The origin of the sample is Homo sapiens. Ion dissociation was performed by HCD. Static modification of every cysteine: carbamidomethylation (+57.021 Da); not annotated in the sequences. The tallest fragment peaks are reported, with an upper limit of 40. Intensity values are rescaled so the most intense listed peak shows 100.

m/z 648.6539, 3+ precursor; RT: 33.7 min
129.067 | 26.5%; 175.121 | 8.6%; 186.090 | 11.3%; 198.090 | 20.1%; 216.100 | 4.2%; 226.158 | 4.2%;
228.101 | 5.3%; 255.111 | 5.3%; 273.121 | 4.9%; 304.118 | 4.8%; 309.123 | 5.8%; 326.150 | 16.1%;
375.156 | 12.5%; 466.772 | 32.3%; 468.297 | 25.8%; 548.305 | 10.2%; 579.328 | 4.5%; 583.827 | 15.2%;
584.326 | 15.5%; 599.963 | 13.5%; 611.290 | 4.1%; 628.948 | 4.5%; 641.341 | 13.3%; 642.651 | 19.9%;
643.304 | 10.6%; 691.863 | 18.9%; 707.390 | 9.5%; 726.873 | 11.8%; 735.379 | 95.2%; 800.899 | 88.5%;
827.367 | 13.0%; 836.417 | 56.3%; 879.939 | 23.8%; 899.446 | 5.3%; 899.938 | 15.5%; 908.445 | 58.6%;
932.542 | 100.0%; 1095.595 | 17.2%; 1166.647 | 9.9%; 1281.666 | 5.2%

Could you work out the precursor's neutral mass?
By the relation M = (m/z − 1.00728) × 3, M is 1942.940 Da.

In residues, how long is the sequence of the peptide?
Residue count: 19.

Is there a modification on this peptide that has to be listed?
Negative.

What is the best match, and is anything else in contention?
GAGSAMSTDAYPKNPHLRA
Match confidence: high

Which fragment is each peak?
707.390 y6
932.542 y8 +PK
466.772 y8^2+
1095.595 y9 +Y
548.305 y9^2+
1166.647 y10 +A
583.827 y10^2+
1281.666 y11 +D
641.341 y11^2+
691.863 y12^2+ +T
735.379 y13^2+ +S
800.899 y14^2+ +M
836.417 y15^2+ +A
879.939 y16^2+ +S
908.445 y17^2+ +G
129.067 b2 +GA
186.090 b3 +G
273.121 b4 +S
726.873 y13-17^2+
899.446 y17-18^2+
899.938 y17-17^2+
255.111 b4-18
326.150 b5-18
642.651 precursor-18^3+
216.100 internal AGS
584.326 y10^2+ 13C

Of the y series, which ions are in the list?
y6, y8, y9, y10, y11, y12, y13, y14, y15, y16 and y17.

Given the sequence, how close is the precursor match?
Error +4.1 ppm vs. calculated m/z 648.6513.